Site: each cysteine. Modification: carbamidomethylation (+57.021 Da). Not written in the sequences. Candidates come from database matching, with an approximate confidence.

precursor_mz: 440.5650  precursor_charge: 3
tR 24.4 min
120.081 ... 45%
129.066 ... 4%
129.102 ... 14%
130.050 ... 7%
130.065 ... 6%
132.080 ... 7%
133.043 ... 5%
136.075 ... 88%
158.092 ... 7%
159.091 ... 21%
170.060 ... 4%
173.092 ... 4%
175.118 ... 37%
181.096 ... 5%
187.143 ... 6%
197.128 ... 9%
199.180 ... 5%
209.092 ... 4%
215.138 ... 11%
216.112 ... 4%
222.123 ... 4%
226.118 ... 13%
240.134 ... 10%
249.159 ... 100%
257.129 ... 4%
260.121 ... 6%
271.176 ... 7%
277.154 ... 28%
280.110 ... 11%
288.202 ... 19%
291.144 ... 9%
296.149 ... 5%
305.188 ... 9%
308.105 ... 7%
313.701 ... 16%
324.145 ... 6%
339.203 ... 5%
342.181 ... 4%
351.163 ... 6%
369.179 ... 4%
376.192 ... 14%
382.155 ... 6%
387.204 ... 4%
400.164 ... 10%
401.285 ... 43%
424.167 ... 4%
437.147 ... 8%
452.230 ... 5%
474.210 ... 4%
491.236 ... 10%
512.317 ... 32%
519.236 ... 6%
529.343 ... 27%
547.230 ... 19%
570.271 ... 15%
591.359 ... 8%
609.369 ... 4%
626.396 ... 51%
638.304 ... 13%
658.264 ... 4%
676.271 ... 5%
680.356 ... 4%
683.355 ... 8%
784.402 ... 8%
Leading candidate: EKCFEPQLLR (prob. 99%)
Monoisotopic mass: 1318.6704 Da | Matched intensity: 41% | Bonds covered: 5 of 9 | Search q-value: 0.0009 | Protein's organism: Homo sapiens | Order not shown by the fragments: E1-E5
What each peak is: y5 626.40, F immonium 120.08, y3 401.29, y1 175.12, y4-NH3 512.32, y4 529.34, y2 288.20, b4-H2O 547.23, y5^2 313.70, b2-H2O 240.13, b3-H2O 400.16, y5-NH3^2 305.19, CFE internal 437.15, y2-NH3 271.18, y1-NH3 158.09, C(cam) immonium 133.04, PQL internal 339.20, b5-H2O 676.27, y5-NH3 609.37

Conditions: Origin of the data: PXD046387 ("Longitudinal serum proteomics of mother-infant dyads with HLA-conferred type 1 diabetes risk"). Derived from Homo sapiens. The sample: material: serum; clinical group: HLA-conferred type 1 diabetes risk; time: time of delivery. For digestion, trypsin was used. MS instrument: Q Exactive HF | fragmentation: HCD.